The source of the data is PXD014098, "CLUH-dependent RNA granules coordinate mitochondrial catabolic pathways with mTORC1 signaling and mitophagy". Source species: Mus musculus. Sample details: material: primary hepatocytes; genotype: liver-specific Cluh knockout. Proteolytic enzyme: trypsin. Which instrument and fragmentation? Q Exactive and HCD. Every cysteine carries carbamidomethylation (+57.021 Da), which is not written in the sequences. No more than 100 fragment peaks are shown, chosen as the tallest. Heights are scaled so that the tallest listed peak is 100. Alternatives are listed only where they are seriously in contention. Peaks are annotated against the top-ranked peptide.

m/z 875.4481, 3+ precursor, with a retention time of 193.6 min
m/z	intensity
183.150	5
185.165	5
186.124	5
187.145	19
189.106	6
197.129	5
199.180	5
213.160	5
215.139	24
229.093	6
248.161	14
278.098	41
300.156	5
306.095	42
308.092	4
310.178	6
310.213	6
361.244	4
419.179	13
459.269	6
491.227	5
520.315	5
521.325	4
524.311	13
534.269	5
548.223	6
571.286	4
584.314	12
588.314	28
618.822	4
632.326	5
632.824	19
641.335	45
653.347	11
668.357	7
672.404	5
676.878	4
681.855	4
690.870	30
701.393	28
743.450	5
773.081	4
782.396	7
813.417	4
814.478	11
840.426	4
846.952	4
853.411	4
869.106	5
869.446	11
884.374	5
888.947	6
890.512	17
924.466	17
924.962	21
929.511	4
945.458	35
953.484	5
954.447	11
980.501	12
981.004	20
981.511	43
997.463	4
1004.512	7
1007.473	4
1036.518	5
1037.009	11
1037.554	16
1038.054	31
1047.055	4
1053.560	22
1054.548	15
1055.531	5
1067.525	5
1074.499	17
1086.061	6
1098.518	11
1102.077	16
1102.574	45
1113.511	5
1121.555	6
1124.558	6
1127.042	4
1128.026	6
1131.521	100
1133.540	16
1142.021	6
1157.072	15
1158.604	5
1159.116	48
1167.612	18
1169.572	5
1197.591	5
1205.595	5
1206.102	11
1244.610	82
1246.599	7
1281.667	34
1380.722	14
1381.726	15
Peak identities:
m/z 248.161: y(2)
m/z 361.244: y(3)
m/z 524.311: y(4)
m/z 653.347: y(5)
m/z 782.396: y(6)
m/z 945.458: y(7)
m/z 1074.499: y(8)
m/z 1131.521: y(9)
m/z 1244.610: y(10)
m/z 1098.518: y(18)^2
m/z 1205.595: y(20)^2
m/z 215.139: b(2)
m/z 672.404: b(6)
m/z 743.450: b(7)
m/z 890.512: b(8)
m/z 1053.560: b(9)
m/z 1167.612: b(10)
m/z 584.314: b(10)^2
m/z 1281.667: b(11)
m/z 641.335: b(11)^2
m/z 1380.722: b(12)
m/z 690.870: b(12)^2
m/z 840.426: b(15)^2
m/z 1113.511: y(9)-H2O
m/z 197.129: b(2)-H2O
m/z 310.213: b(3)-H2O
m/z 632.326: b(11)-H2O^2
m/z 632.824: b(11)-NH3^2
m/z 681.855: b(12)-H2O^2
m/z 187.145: a(2)
m/z 869.446: prec-H2O^3
m/z 185.165: internal VL-CO
m/z 213.160: internal VL
m/z 229.093: internal NN
m/z 300.156: internal LGE
m/z 491.227: internal YNNV
m/z 1206.102: y(20)^2+i
m/z 1381.726: b(12)+i
Best match: LTLTSRAFYNNVLGEYEEYITK
Reliability: almost certain
Modified residues: none
Chemical formula: C120H182N28O38
Calculated monoisotopic mass: 2623.3170 Da
Error: +2.1 ppm
Bonds covered: 17 of 21
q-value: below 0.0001
From protein: Ornithine aminotransferase, mitochondrial (Oat, P29758)
Residues: 108-129
Species: Mus musculus
Order not shown by the fragments: L1-T2, L3-T4, S5-R6, T21-K22